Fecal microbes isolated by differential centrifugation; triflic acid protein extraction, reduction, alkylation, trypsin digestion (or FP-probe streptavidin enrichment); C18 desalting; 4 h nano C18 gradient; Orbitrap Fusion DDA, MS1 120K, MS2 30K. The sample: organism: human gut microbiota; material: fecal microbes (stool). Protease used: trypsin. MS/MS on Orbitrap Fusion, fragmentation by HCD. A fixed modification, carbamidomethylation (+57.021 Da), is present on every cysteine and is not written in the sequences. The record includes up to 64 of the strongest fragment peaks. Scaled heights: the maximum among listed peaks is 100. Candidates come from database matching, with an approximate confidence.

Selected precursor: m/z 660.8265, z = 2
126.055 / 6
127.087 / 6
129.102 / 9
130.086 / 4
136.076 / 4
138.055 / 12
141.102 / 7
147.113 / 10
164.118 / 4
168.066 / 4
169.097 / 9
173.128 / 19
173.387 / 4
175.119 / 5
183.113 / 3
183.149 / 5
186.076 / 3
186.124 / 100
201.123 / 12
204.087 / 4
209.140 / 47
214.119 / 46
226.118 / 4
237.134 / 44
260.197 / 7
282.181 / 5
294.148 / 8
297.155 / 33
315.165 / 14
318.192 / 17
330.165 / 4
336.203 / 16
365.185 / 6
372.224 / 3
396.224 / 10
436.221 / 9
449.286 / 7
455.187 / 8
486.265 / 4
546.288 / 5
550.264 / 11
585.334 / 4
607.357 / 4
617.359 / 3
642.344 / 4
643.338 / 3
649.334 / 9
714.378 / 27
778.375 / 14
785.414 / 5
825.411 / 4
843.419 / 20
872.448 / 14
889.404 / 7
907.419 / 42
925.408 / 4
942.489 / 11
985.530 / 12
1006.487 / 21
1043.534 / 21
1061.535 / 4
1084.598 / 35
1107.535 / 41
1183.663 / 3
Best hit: none found
Measured neutral mass: 1319.638 Da